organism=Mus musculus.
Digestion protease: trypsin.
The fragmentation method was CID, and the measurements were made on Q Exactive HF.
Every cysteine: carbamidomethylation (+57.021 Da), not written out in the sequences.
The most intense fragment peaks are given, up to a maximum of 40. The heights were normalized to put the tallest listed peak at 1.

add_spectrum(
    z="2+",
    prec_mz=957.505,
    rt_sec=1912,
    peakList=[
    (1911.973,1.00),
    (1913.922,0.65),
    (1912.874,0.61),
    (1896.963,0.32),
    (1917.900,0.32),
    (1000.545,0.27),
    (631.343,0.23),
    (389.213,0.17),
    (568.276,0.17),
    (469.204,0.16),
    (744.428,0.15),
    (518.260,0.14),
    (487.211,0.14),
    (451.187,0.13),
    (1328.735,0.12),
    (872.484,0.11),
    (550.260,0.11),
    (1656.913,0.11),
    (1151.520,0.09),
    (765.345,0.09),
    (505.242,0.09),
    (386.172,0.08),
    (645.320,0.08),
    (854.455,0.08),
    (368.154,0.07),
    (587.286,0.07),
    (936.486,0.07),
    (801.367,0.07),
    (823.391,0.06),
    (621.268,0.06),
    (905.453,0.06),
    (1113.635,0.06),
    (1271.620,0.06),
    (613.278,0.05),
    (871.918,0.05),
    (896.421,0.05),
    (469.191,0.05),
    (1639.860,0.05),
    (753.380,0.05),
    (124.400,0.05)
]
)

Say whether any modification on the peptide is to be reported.
No modification to report.

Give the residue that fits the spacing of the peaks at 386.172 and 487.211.
The interval measures 101.039 and matches threonine (T), residue mass 101.048.

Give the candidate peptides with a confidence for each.
EQQTVSQLQQLLENQK
Chance of being right: 0.99
Close rivals: none

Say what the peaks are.
mz,ion
1000.55,y(8)
631.34,y(5)
389.21,y(3)
568.28,b(5)-H2O
469.20,b(4)-H2O
744.43,y(6)
518.26,y(4)
487.21,b(4)
1328.74,y(11)
872.48,y(7)
1656.91,y(14)
386.17,b(3)
368.15,b(3)-H2O
801.37,b(7)
1113.64,y(9)
1639.86,b(14)

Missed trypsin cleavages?
No, none.

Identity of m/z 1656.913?
Ion y(14) is the peak at m/z 1656.913: the last 14 residues (QTVSQLQQLLENQK), charge 1+.

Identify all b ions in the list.
b3, b4, b7 and b14.

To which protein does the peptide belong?
Uveal autoantigen with coiled-coil domains and ankyrin repeats (Uaca, Q8CGB3), residues 1147 to 1162.